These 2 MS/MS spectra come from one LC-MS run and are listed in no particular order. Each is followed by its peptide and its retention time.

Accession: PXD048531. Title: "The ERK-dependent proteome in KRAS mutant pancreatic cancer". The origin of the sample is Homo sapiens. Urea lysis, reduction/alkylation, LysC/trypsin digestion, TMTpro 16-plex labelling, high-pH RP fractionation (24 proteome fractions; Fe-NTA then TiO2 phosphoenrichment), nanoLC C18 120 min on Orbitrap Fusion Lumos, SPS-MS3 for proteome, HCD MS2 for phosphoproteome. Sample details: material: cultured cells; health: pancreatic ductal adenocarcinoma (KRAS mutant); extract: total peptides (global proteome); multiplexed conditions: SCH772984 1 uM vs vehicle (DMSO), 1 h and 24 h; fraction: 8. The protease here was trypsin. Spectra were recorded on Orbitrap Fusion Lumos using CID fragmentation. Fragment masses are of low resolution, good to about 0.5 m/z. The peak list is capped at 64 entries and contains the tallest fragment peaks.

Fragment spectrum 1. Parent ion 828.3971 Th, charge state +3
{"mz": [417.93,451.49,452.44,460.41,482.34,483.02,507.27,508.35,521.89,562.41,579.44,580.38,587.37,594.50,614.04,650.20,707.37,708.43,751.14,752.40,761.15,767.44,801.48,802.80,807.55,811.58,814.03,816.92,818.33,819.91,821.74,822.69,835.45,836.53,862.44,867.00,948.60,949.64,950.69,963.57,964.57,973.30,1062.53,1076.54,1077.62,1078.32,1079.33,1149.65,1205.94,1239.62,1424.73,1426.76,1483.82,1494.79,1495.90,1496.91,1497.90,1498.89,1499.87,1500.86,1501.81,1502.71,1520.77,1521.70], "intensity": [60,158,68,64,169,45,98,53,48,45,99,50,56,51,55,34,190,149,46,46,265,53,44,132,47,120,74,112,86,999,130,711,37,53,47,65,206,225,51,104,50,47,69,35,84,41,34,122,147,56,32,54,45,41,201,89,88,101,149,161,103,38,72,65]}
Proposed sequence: [TMTpro]-FSWHTPLAC[Carbamidomethyl]EQATEC[Carbamidomethyl]SVR
Estimated probability: 0.99
Alternatives: none
Peak annotations:
- y5, 650.20
- y10, 1239.62
- y13, 1520.77
- y13++, 761.15
- y14++, 811.58
- b4, 862.44
- b5, 963.57
- b5++, 482.34
- b10++, 767.44
- b12++, 867.00
- b3-H2O, 707.37
- b5 M+1, 964.57
- y13 M+1, 1521.70
RT (min): 70.2

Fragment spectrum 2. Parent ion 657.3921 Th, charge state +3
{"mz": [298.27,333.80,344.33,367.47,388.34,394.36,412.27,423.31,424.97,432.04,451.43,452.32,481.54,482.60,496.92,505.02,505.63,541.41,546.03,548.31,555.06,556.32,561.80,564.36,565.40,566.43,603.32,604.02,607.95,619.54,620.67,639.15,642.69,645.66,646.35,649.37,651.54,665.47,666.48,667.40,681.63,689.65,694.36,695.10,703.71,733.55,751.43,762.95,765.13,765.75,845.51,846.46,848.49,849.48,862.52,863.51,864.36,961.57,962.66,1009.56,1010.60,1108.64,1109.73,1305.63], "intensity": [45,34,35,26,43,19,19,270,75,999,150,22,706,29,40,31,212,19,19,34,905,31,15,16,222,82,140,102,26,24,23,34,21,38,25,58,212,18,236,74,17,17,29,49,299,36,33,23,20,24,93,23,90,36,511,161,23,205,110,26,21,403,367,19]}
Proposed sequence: [TMTpro]-PFAIDIFPVTNK[TMTpro]
Estimated probability: 0.99
Alternatives: none
Peak annotations:
- y1, 451.43
- y2, 565.40
- y3, 666.48
- y3++, 333.80
- y5, 862.52
- y5++, 432.04
- y6, 1009.56
- y6++, 505.63
- y8++, 619.54
- b4, 733.55
- b5, 848.49
- b6, 961.57
- b6++, 481.54
- b7, 1108.64
- b7++, 555.06
- b8++, 603.32
- b10++, 703.71
- y2-NH3, 548.31
- y3-NH3, 649.37
- y5-NH3, 845.51
- b10-H2O++, 694.36
- b11-H2O++, 751.43
- precursor-H2O+++, 651.54
- y1 M+1, 452.32
- y2 M+1, 566.43
- y3 M+1, 667.40
- y5-NH3 M+1, 846.46
- b5 M+1, 849.48
- y5 M+1, 863.51
- b6 M+1, 962.66
- y6 M+1, 1010.60
RT (min): 107.9